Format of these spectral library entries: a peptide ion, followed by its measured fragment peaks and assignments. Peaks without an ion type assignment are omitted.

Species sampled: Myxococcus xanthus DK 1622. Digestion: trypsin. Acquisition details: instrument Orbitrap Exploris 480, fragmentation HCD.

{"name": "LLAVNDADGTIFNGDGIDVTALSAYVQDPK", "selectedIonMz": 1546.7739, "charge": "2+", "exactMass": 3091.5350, "mass": [298.212, 359.192, 369.287, 397.281, 400.183, 416.141, 469.240, 470.225, 487.251, 511.327, 609.328, 626.350, 680.365, 697.390, 749.382, 812.414, 820.419, 907.451, 952.474, 970.483, 1020.536, 1065.557, 1083.566, 1091.573, 1192.620, 1230.638, 1291.689, 1344.677, 1406.716, 1516.729, 1519.791, 1576.820, 1691.851, 1748.876, 1862.912, 1863.909, 1992.959, 2009.985, 2123.071, 2124.064, 2224.094, 2281.139, 2396.153, 2397.161], "ab": [46, 29, 14, 15, 12, 9, 8, 8, 48, 8, 10, 16, 10, 10, 53, 29, 39, 100, 36, 25, 42, 29, 19, 43, 63, 11, 30, 10, 61, 10, 8, 50, 15, 56, 43, 58, 11, 74, 26, 37, 10, 23, 15, 25], "annotation": ["b3", "y3", "a4", "b4", "int AVND", "int NDAD", "y4-H2O", "y4-NH3", "y4", "b5", "b6-NH3", "b6", "b7-NH3", "b7", "y6", "b8", "y7", "y8", "b10-H2O", "b10", "y9", "b11-H2O", "b11", "y10", "y11", "b12", "y12", "b13", "y13", "b15", "y14", "y15", "y16", "y17", "y18", "y18 M+1", "y19-NH3", "y19", "y20", "y20 M+1", "y21", "y22", "y23", "y23 M+1"]}
Reliability: 0.99

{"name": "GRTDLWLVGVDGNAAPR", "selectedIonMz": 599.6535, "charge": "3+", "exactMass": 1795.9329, "mass": [272.169, 414.243, 528.287, 543.291, 585.318, 700.340, 729.372, 799.407, 842.455, 856.430, 941.525, 955.497, 998.548], "ab": [23, 20, 21, 18, 40, 73, 65, 26, 84, 100, 23, 30, 31], "annotation": ["y2", "y4", "y5", "b5", "y6", "y7", "b6", "y8", "b7", "y9", "b8", "y10", "b9"]}
Reliability: 0.99